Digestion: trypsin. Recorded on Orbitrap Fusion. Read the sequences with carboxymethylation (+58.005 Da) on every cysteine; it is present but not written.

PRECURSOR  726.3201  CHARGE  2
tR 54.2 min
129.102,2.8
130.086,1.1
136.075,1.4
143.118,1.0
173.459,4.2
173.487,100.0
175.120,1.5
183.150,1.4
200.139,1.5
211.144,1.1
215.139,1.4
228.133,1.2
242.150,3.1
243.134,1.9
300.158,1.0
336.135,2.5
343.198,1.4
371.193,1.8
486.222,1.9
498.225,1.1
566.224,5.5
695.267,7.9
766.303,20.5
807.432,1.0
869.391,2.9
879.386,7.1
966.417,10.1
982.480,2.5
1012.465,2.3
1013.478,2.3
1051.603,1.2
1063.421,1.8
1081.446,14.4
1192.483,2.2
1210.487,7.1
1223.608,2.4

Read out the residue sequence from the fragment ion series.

Taking the precursor at m/z 726.3201 with its charge of 2+, we get a neutral mass of 1450.626 Da.

Here is the y series, read from the C-terminus and starting from water plus a proton (19.018):
y1 175.120: +156.102 = R
y2 336.135: +161.015 = C(+58.01)
y4 566.224: +230.089 = a gap consistent with E + T, or M + V
y5 695.267: +129.043 = E
y6 766.303: +71.036 = A
y7 879.386: +113.083 = L/I
y8 966.417: +87.031 = S
y9 1081.446: +115.029 = a gap consistent with D
y10 1210.487: +129.041 = E
From the last y ion up to MH+: 241.15 = a gap consistent with L/I + Q

b-ion series, N-terminus onward, starting at 1.007 (a proton):
b 242.150: +241.143 = a gap consistent with L/I + Q
b 371.193: +129.043 = E
b 486.222: +115.029 = a gap consistent with D

Partial sequence: [241.143 Da]E[115.029 Da]SLAE[230.089 Da]CR. Read L as L or I.

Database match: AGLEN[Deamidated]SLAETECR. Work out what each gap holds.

Gap 241.143 -> AGL (241.143)
Gap 115.029 -> N[Deamidated] (115.027)
Gap 230.089 -> TE (230.090)
Its calculated mass is 1450.625 Da, and the precursor gives 1450.626.

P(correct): 99%
Annotation:
y(1): 175.120
int LE-CO: 215.139
b(3): 242.150
int LE: 243.134
y(2): 336.135
a(4): 343.198
b(4): 371.193
b(5): 486.222
y(4): 566.224
y(5): 695.267
y(6): 766.303
b(9)-NH3: 869.391
y(7): 879.386
y(8): 966.417
y(9): 1081.446
y(10)-H2O: 1192.483
y(10): 1210.487